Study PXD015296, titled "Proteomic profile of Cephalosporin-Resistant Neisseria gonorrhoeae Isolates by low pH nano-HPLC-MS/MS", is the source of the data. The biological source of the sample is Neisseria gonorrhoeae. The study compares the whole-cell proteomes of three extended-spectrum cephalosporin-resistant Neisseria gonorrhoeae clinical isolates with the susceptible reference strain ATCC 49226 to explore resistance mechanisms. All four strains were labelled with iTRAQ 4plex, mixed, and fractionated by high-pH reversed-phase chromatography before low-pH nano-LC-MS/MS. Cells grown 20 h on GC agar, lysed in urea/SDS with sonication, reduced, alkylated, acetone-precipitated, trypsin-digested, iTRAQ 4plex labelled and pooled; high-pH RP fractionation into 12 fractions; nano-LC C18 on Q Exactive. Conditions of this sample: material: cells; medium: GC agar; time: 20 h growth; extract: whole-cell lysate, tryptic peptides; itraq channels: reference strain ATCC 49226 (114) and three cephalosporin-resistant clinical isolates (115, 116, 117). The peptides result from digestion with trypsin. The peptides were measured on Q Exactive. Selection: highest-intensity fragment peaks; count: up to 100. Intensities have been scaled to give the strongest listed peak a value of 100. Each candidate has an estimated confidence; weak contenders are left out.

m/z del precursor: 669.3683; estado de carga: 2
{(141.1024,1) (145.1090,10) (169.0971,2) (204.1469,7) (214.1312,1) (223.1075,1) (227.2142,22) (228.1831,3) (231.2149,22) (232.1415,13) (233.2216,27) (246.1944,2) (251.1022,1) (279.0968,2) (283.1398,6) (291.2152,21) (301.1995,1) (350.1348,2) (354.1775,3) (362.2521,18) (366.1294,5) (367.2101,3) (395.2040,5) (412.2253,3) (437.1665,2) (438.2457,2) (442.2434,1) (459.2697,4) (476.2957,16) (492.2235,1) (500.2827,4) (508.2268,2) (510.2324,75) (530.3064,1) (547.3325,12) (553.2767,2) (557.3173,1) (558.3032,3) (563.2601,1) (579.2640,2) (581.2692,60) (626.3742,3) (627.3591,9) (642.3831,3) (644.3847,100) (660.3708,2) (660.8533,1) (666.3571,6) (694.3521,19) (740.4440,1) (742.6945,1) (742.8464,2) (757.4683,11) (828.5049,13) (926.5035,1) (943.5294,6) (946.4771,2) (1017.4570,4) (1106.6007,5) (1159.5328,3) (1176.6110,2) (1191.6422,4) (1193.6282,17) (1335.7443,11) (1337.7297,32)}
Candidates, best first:
1. [iTRAQ4plex]-SYDALPANAK[iTRAQ4plex], 99%
Modified residues: an iTRAQ 4-plex tag on the N-terminus and an iTRAQ 4-plex tag on K10 | Theoretical neutral mass: 1336.7231 Da | Mass error: -0.7 ppm | Bond coverage: 9 of 9 | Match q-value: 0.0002 | Protein match: Adenylosuccinate synthetase (purA, Q5F9J5) | Residues: 389-398 | Species: Neisseria gonorrhoeae
Peak annotations: 291.2152: y1, 362.2521: y2, 476.2957: y3, 547.3325: y4, 644.3847: y5, 757.4683: y6, 828.5049: y7, 943.5294: y8, 1106.6007: y9, 232.1415: b1, 395.2040: b2, 510.2324: b3, 581.2692: b4, 694.3521: b5, 459.2697: y3-NH3, 530.3064: y4-NH3, 627.3591: y5-NH3, 740.4440: y6-NH3, 926.5035: y8-NH3, 492.2235: b3-H2O, 563.2601: b4-H2O, 204.1469: a1, 367.2101: a2, 553.2767: a4, 666.3571: a5, 660.8533: precursor-NH3++, 1337.7297: precursor, 141.1024: int PA-CO, 169.0971: int PA, 251.1022: int YD-CO, 279.0968: int YD, 283.1398: int PAN, 350.1348: int YDA, 354.1775: int PANA, 145.1090: tag ion